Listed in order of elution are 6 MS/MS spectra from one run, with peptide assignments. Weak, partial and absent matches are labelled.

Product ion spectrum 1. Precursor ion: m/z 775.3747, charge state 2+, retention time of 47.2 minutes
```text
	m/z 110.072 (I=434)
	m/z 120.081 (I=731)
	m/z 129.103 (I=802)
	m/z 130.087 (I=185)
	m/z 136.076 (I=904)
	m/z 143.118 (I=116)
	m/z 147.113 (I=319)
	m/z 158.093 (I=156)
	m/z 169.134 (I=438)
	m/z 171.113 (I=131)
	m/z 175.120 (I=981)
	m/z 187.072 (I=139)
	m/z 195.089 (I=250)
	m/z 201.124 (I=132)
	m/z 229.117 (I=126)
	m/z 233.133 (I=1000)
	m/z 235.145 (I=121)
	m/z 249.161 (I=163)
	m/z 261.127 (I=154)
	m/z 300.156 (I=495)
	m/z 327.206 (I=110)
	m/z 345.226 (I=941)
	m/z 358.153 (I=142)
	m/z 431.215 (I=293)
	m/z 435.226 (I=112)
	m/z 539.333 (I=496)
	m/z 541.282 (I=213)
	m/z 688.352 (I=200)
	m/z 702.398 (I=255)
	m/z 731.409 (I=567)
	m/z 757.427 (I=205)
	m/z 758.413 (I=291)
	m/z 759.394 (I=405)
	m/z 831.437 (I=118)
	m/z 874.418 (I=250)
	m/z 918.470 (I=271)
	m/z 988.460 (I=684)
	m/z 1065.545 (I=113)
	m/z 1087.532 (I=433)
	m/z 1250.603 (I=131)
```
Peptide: ADLYVNDAFGTAHR
Confidence: 99%
Modified residues: none | Elemental formula: C68H100N20O22 | Calculated mass: 1548.7321 Da | Share of listed intensity explained: 46% | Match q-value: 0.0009
Peak labels:
```text
	m/z 110.072 (I=434) [imm(H)]
	m/z 120.081 (I=731) [imm(F)]
	m/z 129.103 (I=802) [?]
	m/z 130.087 (I=185) [?]
	m/z 136.076 (I=904) [imm(Y)]
	m/z 143.118 (I=116) [?]
	m/z 147.113 (I=319) [?]
	m/z 158.093 (I=156) [y(1)-NH3]
	m/z 169.134 (I=438) [?]
	m/z 171.113 (I=131) [?]
	m/z 175.120 (I=981) [y(1)]
	m/z 187.072 (I=139) [b(2)]
	m/z 195.089 (I=250) [?]
	m/z 201.124 (I=132) [int DL-CO]
	m/z 229.117 (I=126) [int DL]
	m/z 233.133 (I=1000) [?]
	m/z 235.145 (I=121) [?]
	m/z 249.161 (I=163) [?]
	m/z 261.127 (I=154) [?]
	m/z 300.156 (I=495) [b(3)]
	m/z 327.206 (I=110) [?]
	m/z 345.226 (I=941) [?]
	m/z 358.153 (I=142) [?]
	m/z 431.215 (I=293) [?]
	m/z 435.226 (I=112) [?]
	m/z 539.333 (I=496) [?]
	m/z 541.282 (I=213) [y(5)]
	m/z 688.352 (I=200) [y(6)]
	m/z 702.398 (I=255) [?]
	m/z 731.409 (I=567) [?]
	m/z 757.427 (I=205) [?]
	m/z 758.413 (I=291) [?]
	m/z 759.394 (I=405) [y(7)]
	m/z 831.437 (I=118) [?]
	m/z 874.418 (I=250) [y(8)]
	m/z 918.470 (I=271) [?]
	m/z 988.460 (I=684) [y(9)]
	m/z 1065.545 (I=113) [?]
	m/z 1087.532 (I=433) [y(10)]
	m/z 1250.603 (I=131) [y(11)]
```

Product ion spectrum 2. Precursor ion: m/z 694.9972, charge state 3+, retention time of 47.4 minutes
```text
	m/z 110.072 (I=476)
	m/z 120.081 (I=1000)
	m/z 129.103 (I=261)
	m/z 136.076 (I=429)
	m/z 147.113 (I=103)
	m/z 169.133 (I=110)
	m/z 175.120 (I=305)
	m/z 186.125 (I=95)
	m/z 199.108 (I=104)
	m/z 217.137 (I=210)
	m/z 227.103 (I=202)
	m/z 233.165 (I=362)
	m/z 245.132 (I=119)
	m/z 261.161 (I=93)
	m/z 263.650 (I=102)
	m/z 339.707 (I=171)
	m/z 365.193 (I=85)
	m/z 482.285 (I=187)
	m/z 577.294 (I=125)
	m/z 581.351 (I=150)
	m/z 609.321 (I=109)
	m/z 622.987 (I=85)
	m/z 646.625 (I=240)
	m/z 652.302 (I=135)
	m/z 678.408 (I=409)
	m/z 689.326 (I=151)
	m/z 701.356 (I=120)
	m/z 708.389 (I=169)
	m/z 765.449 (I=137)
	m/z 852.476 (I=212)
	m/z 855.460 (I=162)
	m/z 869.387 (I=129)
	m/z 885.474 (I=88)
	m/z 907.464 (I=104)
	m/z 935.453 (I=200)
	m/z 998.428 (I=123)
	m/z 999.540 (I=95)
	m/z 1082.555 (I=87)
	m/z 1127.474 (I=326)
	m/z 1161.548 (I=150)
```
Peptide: RHPYFYAPELLYYANK with a calcium ion in place of two protons (+37.947 Da); the site is not settled
Confidence: 35%
Alternative assignments: something else, probability 65%
Peak labels:
```text
	m/z 110.072 (I=476) [imm(H)]
	m/z 120.081 (I=1000) [imm(F)]
	m/z 129.103 (I=261) [y(1)-H2O]
	m/z 136.076 (I=429) [imm(Y)]
	m/z 147.113 (I=103) [y(1)]
	m/z 169.133 (I=110) [?]
	m/z 175.120 (I=305) [?]
	m/z 186.125 (I=95) [?]
	m/z 199.108 (I=104) [?]
	m/z 217.137 (I=210) [?]
	m/z 227.103 (I=202) [?]
	m/z 233.165 (I=362) [?]
	m/z 245.132 (I=119) [?]
	m/z 261.161 (I=93) [y(2)]
	m/z 263.650 (I=102) [?]
	m/z 339.707 (I=171) [?]
	m/z 365.193 (I=85) [?]
	m/z 482.285 (I=187) [?]
	m/z 577.294 (I=125) [?]
	m/z 581.351 (I=150) [?]
	m/z 609.321 (I=109) [?]
	m/z 622.987 (I=85) [?]
	m/z 646.625 (I=240) [?]
	m/z 652.302 (I=135) [?]
	m/z 678.408 (I=409) [?]
	m/z 689.326 (I=151) [precursor-NH3³⁺]
	m/z 701.356 (I=120) [b(5)]
	m/z 708.389 (I=169) [?]
	m/z 765.449 (I=137) [?]
	m/z 852.476 (I=212) [?]
	m/z 855.460 (I=162) [?]
	m/z 869.387 (I=129) [?]
	m/z 885.474 (I=88) [?]
	m/z 907.464 (I=104) [a(7)]
	m/z 935.453 (I=200) [b(7)]
	m/z 998.428 (I=123) [?]
	m/z 999.540 (I=95) [?]
	m/z 1082.555 (I=87) [?]
	m/z 1127.474 (I=326) [?]
	m/z 1161.548 (I=150) [?]
```

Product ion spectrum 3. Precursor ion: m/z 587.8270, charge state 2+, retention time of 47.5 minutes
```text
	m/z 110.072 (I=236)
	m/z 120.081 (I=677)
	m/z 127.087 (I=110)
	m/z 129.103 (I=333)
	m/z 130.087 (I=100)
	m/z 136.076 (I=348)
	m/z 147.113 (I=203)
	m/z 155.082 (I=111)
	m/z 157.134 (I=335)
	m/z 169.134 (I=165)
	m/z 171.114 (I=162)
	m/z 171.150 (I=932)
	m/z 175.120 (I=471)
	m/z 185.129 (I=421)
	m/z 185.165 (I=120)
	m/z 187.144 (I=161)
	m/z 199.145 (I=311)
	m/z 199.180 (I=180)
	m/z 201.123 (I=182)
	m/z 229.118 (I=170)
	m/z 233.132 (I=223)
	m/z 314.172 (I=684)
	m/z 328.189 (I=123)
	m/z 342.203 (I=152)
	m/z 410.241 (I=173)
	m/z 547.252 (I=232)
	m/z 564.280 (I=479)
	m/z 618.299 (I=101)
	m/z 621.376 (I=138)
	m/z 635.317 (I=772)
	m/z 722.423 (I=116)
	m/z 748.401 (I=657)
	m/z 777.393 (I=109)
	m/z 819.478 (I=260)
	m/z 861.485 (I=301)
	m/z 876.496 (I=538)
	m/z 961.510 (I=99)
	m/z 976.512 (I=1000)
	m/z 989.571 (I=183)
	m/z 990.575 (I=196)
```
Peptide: VVDLLAPYQ[Deamidated]R
Confidence: 95%
Modified residues: deamidation on Q9 | Elemental formula: C54H87N13O16 | Calculated mass: 1173.6394 Da | Share of listed intensity explained: 62% | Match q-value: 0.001
Peak labels:
```text
	m/z 110.072 (I=236) [?]
	m/z 120.081 (I=677) [?]
	m/z 127.087 (I=110) [?]
	m/z 129.103 (I=333) [?]
	m/z 130.087 (I=100) [?]
	m/z 136.076 (I=348) [imm(Y)]
	m/z 147.113 (I=203) [?]
	m/z 155.082 (I=111) [?]
	m/z 157.134 (I=335) [int LA-CO]
	m/z 169.134 (I=165) [?]
	m/z 171.114 (I=162) [?]
	m/z 171.150 (I=932) [a(2)]
	m/z 175.120 (I=471) [y(1)]
	m/z 185.129 (I=421) [int LA]
	m/z 185.165 (I=120) [?]
	m/z 187.144 (I=161) [?]
	m/z 199.145 (I=311) [b(2)]
	m/z 199.180 (I=180) [?]
	m/z 201.123 (I=182) [int DL-CO]
	m/z 229.118 (I=170) [int DL]
	m/z 233.132 (I=223) [?]
	m/z 314.172 (I=684) [b(3)]
	m/z 328.189 (I=123) [int VDL]
	m/z 342.203 (I=152) [int DLL]
	m/z 410.241 (I=173) [?]
	m/z 547.252 (I=232) [y(4)-NH3]
	m/z 564.280 (I=479) [y(4)]
	m/z 618.299 (I=101) [?]
	m/z 621.376 (I=138) [?]
	m/z 635.317 (I=772) [y(5)]
	m/z 722.423 (I=116) [?]
	m/z 748.401 (I=657) [y(6)]
	m/z 777.393 (I=109) [?]
	m/z 819.478 (I=260) [?]
	m/z 861.485 (I=301) [y(7)]
	m/z 876.496 (I=538) [?]
	m/z 961.510 (I=99) [?]
	m/z 976.512 (I=1000) [y(8)]
	m/z 989.571 (I=183) [?]
	m/z 990.575 (I=196) [?]
```

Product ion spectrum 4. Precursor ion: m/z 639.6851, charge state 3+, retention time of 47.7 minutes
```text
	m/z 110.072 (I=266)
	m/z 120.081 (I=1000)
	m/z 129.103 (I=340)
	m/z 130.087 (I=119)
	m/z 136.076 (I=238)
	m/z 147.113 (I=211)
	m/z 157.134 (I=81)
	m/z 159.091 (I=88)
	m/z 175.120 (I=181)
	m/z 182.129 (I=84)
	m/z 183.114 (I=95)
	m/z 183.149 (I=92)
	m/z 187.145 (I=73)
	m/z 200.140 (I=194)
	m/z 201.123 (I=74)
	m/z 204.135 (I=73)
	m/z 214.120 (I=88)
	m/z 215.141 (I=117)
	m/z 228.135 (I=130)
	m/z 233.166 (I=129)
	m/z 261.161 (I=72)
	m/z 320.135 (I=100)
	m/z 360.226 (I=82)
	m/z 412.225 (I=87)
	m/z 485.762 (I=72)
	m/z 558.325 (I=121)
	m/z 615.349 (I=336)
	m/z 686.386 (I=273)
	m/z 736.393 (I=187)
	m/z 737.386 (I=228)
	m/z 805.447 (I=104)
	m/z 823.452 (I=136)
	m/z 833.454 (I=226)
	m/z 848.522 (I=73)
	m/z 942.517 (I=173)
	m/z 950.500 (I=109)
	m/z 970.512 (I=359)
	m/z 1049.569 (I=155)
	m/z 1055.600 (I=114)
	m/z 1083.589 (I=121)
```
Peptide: SPNRPIASFIFAGPTGVGK selected as M+1
Confidence: 99%
Modified residues: none | Elemental formula: C88H138N24O24 | Calculated mass: 1915.0316 Da | Share of listed intensity explained: 61% | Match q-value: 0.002
Peak labels:
```text
	m/z 110.072 (I=266) [?]
	m/z 120.081 (I=1000) [imm(F)]
	m/z 129.103 (I=340) [y(1)-H2O]
	m/z 130.087 (I=119) [y(1)-NH3]
	m/z 136.076 (I=238) [?]
	m/z 147.113 (I=211) [y(1)]
	m/z 157.134 (I=81) [?]
	m/z 159.091 (I=88) [?]
	m/z 175.120 (I=181) [?]
	m/z 182.129 (I=84) [?]
	m/z 183.114 (I=95) [?]
	m/z 183.149 (I=92) [?]
	m/z 187.145 (I=73) [?]
	m/z 200.140 (I=194) [?]
	m/z 201.123 (I=74) [?]
	m/z 204.135 (I=73) [y(2)]
	m/z 214.120 (I=88) [int GVG]
	m/z 215.141 (I=117) [?]
	m/z 228.135 (I=130) [?]
	m/z 233.166 (I=129) [int FI-CO]
	m/z 261.161 (I=72) [int FI]
	m/z 320.135 (I=100) [?]
	m/z 360.226 (I=82) [y(4)]
	m/z 412.225 (I=87) [b(8)²⁺]
	m/z 485.762 (I=72) [b(9)²⁺]
	m/z 558.325 (I=121) [y(6)]
	m/z 615.349 (I=336) [y(7)]
	m/z 686.386 (I=273) [y(8)]
	m/z 736.393 (I=187) [?]
	m/z 737.386 (I=228) [?]
	m/z 805.447 (I=104) [?]
	m/z 823.452 (I=136) [b(8)]
	m/z 833.454 (I=226) [y(9)]
	m/z 848.522 (I=73) [?]
	m/z 942.517 (I=173) [a(9)]
	m/z 950.500 (I=109) [?]
	m/z 970.512 (I=359) [b(9)]
	m/z 1049.569 (I=155) [?]
	m/z 1055.600 (I=114) [a(10)]
	m/z 1083.589 (I=121) [b(10)]
```

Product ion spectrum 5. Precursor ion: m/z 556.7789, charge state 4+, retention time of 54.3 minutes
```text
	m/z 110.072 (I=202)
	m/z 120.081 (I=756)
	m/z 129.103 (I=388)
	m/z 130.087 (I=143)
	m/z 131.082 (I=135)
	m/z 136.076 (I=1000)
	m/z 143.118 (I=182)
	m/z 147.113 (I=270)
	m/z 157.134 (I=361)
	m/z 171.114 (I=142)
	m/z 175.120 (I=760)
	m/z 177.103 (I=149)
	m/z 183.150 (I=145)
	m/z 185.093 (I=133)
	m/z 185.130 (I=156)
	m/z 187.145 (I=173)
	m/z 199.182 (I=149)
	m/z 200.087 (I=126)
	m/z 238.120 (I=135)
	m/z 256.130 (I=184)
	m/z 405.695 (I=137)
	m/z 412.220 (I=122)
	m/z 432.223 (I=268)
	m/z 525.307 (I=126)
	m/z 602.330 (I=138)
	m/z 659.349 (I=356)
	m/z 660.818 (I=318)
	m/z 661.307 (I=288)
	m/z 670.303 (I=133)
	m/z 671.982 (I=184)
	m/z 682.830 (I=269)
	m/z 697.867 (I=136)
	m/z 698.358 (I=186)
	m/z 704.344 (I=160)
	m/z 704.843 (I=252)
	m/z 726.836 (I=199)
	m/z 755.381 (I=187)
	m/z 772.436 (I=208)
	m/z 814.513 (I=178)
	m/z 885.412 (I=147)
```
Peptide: IPSAVGYQPTLATDLGGLQER with a calcium ion in place of two protons (+37.947 Da) (unlocalised)
Confidence: 40%
Alternative assignments: something else, probability 60%
Peak labels:
```text
	m/z 110.072 (I=202) [?]
	m/z 120.081 (I=756) [?]
	m/z 129.103 (I=388) [?]
	m/z 130.087 (I=143) [?]
	m/z 131.082 (I=135) [?]
	m/z 136.076 (I=1000) [imm(Y)]
	m/z 143.118 (I=182) [?]
	m/z 147.113 (I=270) [?]
	m/z 157.134 (I=361) [?]
	m/z 171.114 (I=142) [?]
	m/z 175.120 (I=760) [y(1)]
	m/z 177.103 (I=149) [?]
	m/z 183.150 (I=145) [a(2)]
	m/z 185.093 (I=133) [?]
	m/z 185.130 (I=156) [?]
	m/z 187.145 (I=173) [?]
	m/z 199.182 (I=149) [?]
	m/z 200.087 (I=126) [?]
	m/z 238.120 (I=135) [int PSA-H2O]
	m/z 256.130 (I=184) [int PSA]
	m/z 405.695 (I=137) [?]
	m/z 412.220 (I=122) [int PSAVG]
	m/z 432.223 (I=268) [y(3)]
	m/z 525.307 (I=126) [b(6)]
	m/z 602.330 (I=138) [y(5)]
	m/z 659.349 (I=356) [y(6)]
	m/z 660.818 (I=318) [?]
	m/z 661.307 (I=288) [?]
	m/z 670.303 (I=133) [?]
	m/z 671.982 (I=184) [?]
	m/z 682.830 (I=269) [?]
	m/z 697.867 (I=136) [?]
	m/z 698.358 (I=186) [?]
	m/z 704.344 (I=160) [?]
	m/z 704.843 (I=252) [y(13)²⁺]
	m/z 726.836 (I=199) [?]
	m/z 755.381 (I=187) [?]
	m/z 772.436 (I=208) [y(7)]
	m/z 814.513 (I=178) [?]
	m/z 885.412 (I=147) [?]
```

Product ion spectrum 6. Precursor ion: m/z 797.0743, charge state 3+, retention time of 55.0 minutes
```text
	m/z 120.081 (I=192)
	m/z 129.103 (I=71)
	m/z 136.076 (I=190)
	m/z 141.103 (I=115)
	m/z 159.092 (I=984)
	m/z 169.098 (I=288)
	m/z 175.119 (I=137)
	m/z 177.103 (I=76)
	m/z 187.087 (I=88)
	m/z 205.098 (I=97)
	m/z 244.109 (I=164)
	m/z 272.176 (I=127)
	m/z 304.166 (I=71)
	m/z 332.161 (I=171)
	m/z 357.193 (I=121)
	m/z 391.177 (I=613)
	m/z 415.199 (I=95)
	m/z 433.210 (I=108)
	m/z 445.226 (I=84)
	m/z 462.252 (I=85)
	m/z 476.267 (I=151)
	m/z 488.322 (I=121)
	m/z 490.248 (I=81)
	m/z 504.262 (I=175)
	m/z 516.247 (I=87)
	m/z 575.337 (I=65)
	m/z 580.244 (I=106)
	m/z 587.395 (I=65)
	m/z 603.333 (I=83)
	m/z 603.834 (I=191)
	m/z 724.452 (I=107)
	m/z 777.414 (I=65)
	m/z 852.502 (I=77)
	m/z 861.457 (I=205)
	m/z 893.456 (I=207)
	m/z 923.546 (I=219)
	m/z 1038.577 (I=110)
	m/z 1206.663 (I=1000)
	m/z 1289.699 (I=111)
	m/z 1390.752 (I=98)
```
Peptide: FGWIVPAYTM[Oxidation]PADAQHVTVLR selected as M+1
Confidence: 95%
Modified residues: oxidation on M10 | Elemental formula: C111H166N28O29S | Calculated mass: 2387.2096 Da | Share of listed intensity explained: 89% | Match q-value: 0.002
Peak labels:
```text
	m/z 120.081 (I=192) [imm(F)]
	m/z 129.103 (I=71) [?]
	m/z 136.076 (I=190) [imm(Y)]
	m/z 141.103 (I=115) [int PA-CO]
	m/z 159.092 (I=984) [imm(W)]
	m/z 169.098 (I=288) [int PA]
	m/z 175.119 (I=137) [y(1)]
	m/z 177.103 (I=76) [a(2)]
	m/z 187.087 (I=88) [b(2)-H2O]
	m/z 205.098 (I=97) [b(2)]
	m/z 244.109 (I=164) [int GW]
	m/z 272.176 (I=127) [?]
	m/z 304.166 (I=71) [?]
	m/z 332.161 (I=171) [int PAY]
	m/z 357.193 (I=121) [int GWI]
	m/z 391.177 (I=613) [b(3)]
	m/z 415.199 (I=95) [?]
	m/z 433.210 (I=108) [int PAYT]
	m/z 445.226 (I=84) [?]
	m/z 462.252 (I=85) [?]
	m/z 476.267 (I=151) [a(4)]
	m/z 488.322 (I=121) [y(4)]
	m/z 490.248 (I=81) [?]
	m/z 504.262 (I=175) [b(4)]
	m/z 516.247 (I=87) [?]
	m/z 575.337 (I=65) [a(5)]
	m/z 580.244 (I=106) [int PAYTM[Oxidation]]
	m/z 587.395 (I=65) [y(5)]
	m/z 603.333 (I=83) [b(5)]
	m/z 603.834 (I=191) [y(11)²⁺]
	m/z 724.452 (I=107) [y(6)]
	m/z 777.414 (I=65) [?]
	m/z 852.502 (I=77) [y(7)]
	m/z 861.457 (I=205) [y(16)-CH4SO²⁺]
	m/z 893.456 (I=207) [y(16)²⁺]
	m/z 923.546 (I=219) [y(8)]
	m/z 1038.577 (I=110) [y(9)]
	m/z 1206.663 (I=1000) [y(11)]
	m/z 1289.699 (I=111) [y(12)-CH4SO]
	m/z 1390.752 (I=98) [y(13)-CH4SO]
```

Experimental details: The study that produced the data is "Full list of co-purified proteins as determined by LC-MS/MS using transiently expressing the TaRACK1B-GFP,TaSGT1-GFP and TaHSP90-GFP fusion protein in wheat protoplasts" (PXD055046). The sample originates from Triticum aestivum. Conditions of this sample: material: protoplasts; genotype: transient expression of TaSGT1-GFP; treatment: bait TaSGT1-GFP; time: 16 h after transfection; extract: immunoprecipitation eluate. The proteins were cleaved with trypsin. The technique used to fragment the peptides was HCD.